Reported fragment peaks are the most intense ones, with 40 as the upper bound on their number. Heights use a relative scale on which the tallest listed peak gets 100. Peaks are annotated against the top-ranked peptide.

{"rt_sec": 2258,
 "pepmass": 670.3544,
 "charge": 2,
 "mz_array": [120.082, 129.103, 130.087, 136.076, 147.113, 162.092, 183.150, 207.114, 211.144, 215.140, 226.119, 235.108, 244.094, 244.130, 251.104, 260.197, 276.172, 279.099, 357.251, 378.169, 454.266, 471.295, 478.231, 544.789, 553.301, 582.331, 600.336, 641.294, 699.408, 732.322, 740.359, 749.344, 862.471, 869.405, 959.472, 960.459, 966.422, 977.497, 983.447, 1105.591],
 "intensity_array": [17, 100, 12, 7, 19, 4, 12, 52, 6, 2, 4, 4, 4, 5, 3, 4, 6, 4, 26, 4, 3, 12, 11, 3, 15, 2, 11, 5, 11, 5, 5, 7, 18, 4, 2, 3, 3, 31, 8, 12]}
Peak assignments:
- imm F, 120.08
- y_1-H2O, 129.10
- y_1-NH3, 130.09
- imm Y, 136.08
- y_1, 147.11
- int. PI-CO, 183.15
- a_2, 207.11
- int. PI, 211.14
- b_2, 235.11
- int. EN, 244.09
- int. KD, 244.13
- int. DY-CO, 251.10
- y_2, 260.20
- int. FK, 276.17
- int. DY, 279.10
- y_3, 357.25
- int. DYV, 378.17
- y_4-NH3, 454.27
- y_4, 471.30
- b_4, 478.23
- y_9-NH3^2+, 544.79
- y_9^2+, 553.30
- y_5-H2O, 582.33
- y_5, 600.34
- b_5, 641.29
- y_6, 699.41
- b_6, 740.36
- y_7, 862.47
- b_7, 869.41
- b_8-NH3, 966.42
- y_8, 977.50
- b_8, 983.45
- y_9, 1105.59
Top candidate: SFKDYVENPIK
Est. probability: 0.99
Mods: none | Calculated mass: 1338.6820 Da | Mass error: +9.2 ppm | Share of listed intensity explained: 94% | Protein match: Dihydrolipoyllysine-residue acetyltransferase component of pyruvate dehydrogenase complex, mitochondrial (pdhC, P36413) | Position in protein: 622-632 | Species: Dictyostelium discoideum | Order taken from the database: S1-F2

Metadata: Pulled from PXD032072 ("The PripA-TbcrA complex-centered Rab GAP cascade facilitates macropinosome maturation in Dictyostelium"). The sample was taken from Dictyostelium discoideum. Digest: trypsin. Acquisition details: instrument Q Exactive, fragmentation HCD.